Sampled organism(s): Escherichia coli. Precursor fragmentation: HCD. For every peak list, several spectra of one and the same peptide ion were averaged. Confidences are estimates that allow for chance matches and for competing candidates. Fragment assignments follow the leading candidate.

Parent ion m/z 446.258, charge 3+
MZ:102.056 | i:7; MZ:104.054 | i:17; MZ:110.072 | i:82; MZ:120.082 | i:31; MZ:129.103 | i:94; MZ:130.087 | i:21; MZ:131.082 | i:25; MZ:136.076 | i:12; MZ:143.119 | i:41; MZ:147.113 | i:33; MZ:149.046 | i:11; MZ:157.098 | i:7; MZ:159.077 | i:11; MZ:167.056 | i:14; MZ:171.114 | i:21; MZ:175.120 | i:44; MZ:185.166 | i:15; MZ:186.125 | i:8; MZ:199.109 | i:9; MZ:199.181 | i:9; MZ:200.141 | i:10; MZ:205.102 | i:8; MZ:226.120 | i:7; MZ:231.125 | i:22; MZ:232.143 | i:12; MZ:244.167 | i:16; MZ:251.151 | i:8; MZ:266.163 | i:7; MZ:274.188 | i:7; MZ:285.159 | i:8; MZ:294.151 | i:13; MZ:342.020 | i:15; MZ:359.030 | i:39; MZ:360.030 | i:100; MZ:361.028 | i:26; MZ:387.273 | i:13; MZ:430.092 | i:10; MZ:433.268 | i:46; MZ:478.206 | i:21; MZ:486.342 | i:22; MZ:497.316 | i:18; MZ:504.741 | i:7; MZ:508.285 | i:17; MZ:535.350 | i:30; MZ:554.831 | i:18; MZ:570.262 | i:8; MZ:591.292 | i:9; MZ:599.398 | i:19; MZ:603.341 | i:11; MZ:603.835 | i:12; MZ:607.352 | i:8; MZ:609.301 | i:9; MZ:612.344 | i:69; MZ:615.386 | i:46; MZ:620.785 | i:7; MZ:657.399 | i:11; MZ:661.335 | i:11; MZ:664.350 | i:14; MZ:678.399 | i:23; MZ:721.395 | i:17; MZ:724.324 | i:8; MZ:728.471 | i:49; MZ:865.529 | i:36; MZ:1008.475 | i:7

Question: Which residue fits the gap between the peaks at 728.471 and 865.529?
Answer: Delta = 137.058; match: histidine (H) (residue mass 137.059).

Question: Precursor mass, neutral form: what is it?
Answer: Evaluating 3 × (m/z − 1.00728) gives 1335.752 Da.

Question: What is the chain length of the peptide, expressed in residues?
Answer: A total of 11 residues.

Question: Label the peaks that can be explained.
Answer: 102.056 = imm(E), 110.072 = imm(H), 175.120 = y1, 274.188 = y2, 387.273 = y3, 433.268 = y7^2, 486.342 = y4, 497.316 = y8^2, 508.285 = int KHIE, 554.831 = y9^2, 591.292 = b5-18, 603.341 = y10-18^2, 603.835 = y10-17^2, 609.301 = b5, 612.344 = y10^2, 615.386 = y5, 728.471 = y6, 865.529 = y7

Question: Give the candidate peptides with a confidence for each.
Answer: IN[+0.9840]DKHIEVIVR
Confidence: 99%